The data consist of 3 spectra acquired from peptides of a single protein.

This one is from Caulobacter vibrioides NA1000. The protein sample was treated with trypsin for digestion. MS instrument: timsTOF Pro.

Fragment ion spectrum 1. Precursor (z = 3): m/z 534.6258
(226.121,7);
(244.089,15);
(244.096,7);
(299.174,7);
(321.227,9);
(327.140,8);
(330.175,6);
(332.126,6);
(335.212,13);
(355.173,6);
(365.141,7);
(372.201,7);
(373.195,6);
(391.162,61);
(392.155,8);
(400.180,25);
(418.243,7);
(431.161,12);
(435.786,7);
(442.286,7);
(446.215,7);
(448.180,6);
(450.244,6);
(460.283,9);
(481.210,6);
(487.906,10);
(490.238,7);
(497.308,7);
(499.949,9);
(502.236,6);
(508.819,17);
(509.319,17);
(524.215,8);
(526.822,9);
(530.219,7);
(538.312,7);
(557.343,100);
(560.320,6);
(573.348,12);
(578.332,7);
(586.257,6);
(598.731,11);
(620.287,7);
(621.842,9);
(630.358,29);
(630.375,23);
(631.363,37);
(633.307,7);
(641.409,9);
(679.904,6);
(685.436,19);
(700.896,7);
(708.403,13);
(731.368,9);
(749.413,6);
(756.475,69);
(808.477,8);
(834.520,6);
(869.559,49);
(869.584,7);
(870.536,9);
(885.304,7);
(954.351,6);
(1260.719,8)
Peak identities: 244.096 = b3 | 330.175 = y3-NH3 | 391.162 = int NEF | 442.286 = y4-H2O | 460.283 = y4 | 508.819 = y9++ | 509.319 = y9++ iso1 | 557.343 = y5 | 573.348 = y10++ | 586.257 = b6 | 621.842 = y11-NH3++ | 630.358 = y11++ | 679.904 = y12++ | 685.436 = y6 | 708.403 = y13++ | 756.475 = y7 | 869.559 = y8
Sequence: DAGVNEFLAKPITAR
Reliability: very high, 99%

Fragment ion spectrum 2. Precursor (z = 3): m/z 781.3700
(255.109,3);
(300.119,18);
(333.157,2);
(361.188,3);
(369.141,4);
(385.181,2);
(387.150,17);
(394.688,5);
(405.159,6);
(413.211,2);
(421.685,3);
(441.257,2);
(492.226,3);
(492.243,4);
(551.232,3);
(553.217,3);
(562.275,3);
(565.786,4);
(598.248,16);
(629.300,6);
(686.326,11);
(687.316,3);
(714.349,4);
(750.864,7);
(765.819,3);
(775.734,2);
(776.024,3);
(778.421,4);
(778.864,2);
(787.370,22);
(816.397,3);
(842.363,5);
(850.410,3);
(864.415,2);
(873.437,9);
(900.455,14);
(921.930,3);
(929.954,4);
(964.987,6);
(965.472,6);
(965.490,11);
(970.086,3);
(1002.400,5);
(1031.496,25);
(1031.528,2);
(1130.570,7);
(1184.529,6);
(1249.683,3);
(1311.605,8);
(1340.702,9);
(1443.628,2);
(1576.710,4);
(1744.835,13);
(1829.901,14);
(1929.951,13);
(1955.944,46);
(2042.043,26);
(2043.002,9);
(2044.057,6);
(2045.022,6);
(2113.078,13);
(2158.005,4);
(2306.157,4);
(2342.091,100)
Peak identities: 300.119 = b3 | 369.141 = b4-H2O | 385.181 = y7-H2O++ | 387.150 = b4 | 405.159 = int PFC[Carbamidomethyl] | 441.257 = int PIVM | 492.243 = y4 | 565.786 = y10++ | 598.248 = b6 | 629.300 = y5 | 686.326 = y6 | 750.864 = y13++ | 787.370 = y7 | 842.363 = b8 | 864.415 = y15-NH3++ | 900.455 = y8 | 929.954 = y16++ | 1002.400 = b9 | 1031.496 = y9 | 1130.570 = y10 | 1311.605 = b12 | 1340.702 = y12 | 1744.835 = y15 | 1955.944 = y17 | 2043.002 = y18 | 2158.005 = y19 | 2342.091 = precursor
Sequence: SPDSPNPFC[Carbamidomethyl]PIVMITGHSTER
Reliability: very high, 99%
Another precursor seems to contribute: NNAIVC[Carbamidomethyl]NIGHFDSEIQIAGLR [z=3] - 413.211 = b4 | 1829.901 = y16 | 2042.043 = y18 | 2113.078 = y19

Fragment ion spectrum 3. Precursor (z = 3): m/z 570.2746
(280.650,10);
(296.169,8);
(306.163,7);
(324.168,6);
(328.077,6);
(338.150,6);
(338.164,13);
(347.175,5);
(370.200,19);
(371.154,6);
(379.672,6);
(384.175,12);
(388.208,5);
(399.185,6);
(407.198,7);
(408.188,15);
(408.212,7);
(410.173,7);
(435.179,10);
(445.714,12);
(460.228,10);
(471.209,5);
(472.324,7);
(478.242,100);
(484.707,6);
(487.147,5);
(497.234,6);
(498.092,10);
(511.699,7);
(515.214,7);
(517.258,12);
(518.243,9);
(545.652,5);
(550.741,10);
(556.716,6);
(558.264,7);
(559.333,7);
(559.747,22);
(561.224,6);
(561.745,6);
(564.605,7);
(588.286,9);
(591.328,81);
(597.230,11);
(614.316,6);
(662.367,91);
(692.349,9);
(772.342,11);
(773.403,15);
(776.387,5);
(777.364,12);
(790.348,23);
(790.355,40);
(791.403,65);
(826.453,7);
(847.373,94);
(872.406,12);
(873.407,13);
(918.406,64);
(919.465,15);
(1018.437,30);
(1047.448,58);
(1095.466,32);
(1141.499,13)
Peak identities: 296.169 = y5++ | 306.163 = y2 | 338.164 = b6++ | 370.200 = b3-H2O | 388.208 = b3 | 460.228 = y9++ | 478.242 = y4 | 515.214 = b10-H2O++ | 517.258 = b4 | 550.741 = b11-H2O++ | 559.747 = b11++ | 564.605 = precursor-NH3+++ | 588.286 = b5 | 591.328 = y5 | 662.367 = y6 | 772.342 = b7-H2O | 773.403 = y7-H2O | 777.364 = y15-H2O++ | 790.348 = b7 | 791.403 = y7 | 847.373 = b8 | 918.406 = b9 | 919.465 = y9 | 1047.448 = b10
Sequence: HIHEASDGAEALATMR
Reliability: very high, 99%

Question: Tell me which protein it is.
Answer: Two-component receiver protein CleE (cleE, A0A0H3CCP9).

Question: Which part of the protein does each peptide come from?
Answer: HIHEASDGAEALATMR (32-47), SPDSPNPFCPIVMITGHSTER (75-95), DAGVNEFLAKPITAR (102-116).

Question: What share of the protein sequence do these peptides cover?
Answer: 29%, that is 52 of 180 residues.